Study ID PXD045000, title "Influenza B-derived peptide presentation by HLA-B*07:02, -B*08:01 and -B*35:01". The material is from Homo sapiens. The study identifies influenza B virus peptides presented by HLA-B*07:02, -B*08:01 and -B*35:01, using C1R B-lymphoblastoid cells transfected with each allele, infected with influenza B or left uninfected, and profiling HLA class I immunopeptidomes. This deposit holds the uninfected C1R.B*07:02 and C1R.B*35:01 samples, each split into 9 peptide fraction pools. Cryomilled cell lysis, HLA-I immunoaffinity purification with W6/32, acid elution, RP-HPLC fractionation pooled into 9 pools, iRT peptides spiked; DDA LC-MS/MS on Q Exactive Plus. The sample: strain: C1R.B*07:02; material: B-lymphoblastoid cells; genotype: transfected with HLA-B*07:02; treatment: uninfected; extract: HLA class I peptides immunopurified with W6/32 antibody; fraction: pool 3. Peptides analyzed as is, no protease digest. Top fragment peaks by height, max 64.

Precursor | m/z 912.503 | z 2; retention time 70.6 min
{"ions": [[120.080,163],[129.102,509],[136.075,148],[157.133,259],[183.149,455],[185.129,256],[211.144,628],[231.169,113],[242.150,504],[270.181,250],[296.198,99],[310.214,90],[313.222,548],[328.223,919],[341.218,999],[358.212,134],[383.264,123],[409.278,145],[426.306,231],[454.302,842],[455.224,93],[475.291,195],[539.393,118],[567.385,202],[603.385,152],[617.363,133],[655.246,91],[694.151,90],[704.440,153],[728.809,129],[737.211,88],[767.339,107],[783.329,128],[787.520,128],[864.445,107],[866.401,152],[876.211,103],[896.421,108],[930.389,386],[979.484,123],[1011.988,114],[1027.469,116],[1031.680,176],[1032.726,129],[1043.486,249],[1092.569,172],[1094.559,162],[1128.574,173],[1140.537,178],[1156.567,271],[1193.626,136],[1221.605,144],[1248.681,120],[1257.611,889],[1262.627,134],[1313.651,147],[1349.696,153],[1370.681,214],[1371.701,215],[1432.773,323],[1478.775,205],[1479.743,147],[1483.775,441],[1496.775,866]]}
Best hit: AIGVLIYM(+15.99)DQTKFPIV
Reliability: almost certain, 99%
Next best: none close
Modified residues: oxidation on M8; Calculated monoisotopic mass: 1822.9903 Da; Share of listed intensity explained: 69%; Bond coverage: 11 of 15; Source protein: Transferrin receptor protein 1 (TFRC, P02786); Taxon: Homo sapiens
Marked peaks:
231.169,y2
328.223,y3
475.291,y4
603.385,y5
704.440,y6
1094.559,y9
1257.611,y10
1370.681,y11
1483.775,y12
185.129,b2
242.150,b3
341.218,b4
454.302,b5
567.385,b6
1221.605,b11
1349.696,b12
1496.775,b13
310.214,y3-H2O
1432.773,b13-CH4SO
1478.775,b13-H2O
1479.743,b13-NH3
157.133,a2
313.222,a4
426.306,a5
539.393,a6
1193.626,a11
183.149,int. PI-CO
211.144,int. PI
270.181,int. IGV
358.212,int. FPI
383.264,int. IGVL
120.080,immonium F
136.075,immonium Y